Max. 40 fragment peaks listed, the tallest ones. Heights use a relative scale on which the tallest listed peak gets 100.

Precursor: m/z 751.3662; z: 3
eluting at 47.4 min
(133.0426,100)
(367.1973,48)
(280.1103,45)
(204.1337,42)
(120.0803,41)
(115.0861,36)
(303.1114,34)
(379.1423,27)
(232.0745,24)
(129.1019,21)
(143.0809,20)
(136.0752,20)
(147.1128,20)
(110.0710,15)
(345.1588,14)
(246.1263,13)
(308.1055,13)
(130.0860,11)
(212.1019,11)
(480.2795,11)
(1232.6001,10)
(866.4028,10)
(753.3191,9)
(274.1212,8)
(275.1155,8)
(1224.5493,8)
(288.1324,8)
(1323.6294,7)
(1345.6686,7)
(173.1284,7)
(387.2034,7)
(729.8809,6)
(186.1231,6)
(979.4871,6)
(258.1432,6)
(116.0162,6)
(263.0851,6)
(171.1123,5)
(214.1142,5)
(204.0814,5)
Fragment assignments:
  147.1128 y1
  204.1337 y2
  367.1973 y3
  480.2795 y4
  1232.6001 y11
  1345.6686 y12
  729.8809 y13^2+
  143.0809 b2
  303.1114 b3
  129.1019 y1-H2O
  130.0860 y1-NH3
  186.1231 y2-H2O
  115.0861 a2
  275.1155 a3
  204.0814 int(AC(+57.02)-CO)
  232.0745 int(AC(+57.02))
  246.1263 int(C(+57.02)I-CO)
  274.1212 int(C(+57.02)I)
  280.1103 int(C(+57.02)F-CO)
  308.1055 int(C(+57.02)F)
  345.1588 int(AC(+57.02)I)
  379.1423 int(AC(+57.02)F)
  387.2034 int(C(+57.02)IL)
  110.0710 H immonium
  120.0803 F immonium
  133.0426 C(cam) immonium
  136.0752 Y immonium
First choice: AAC(+57.02)FAC(+57.02)ILLSHGEENVIYGK [good]
PTMs: carbamidomethylation on C3 and carbamidomethylation on C6 | Molecular formula: C99H154N26O30S2 | Bonds covered: 9 of 19 | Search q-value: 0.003 | From protein: Caspase-7 (CASP7, P55210) | Protein positions: 134-153 | Stretches of unproven order: F4-I7, S10-V16

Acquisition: Sampled organism(s): Homo sapiens. Protein cleavage by trypsin. MS/MS on LTQ Orbitrap Velos, fragmentation by HCD.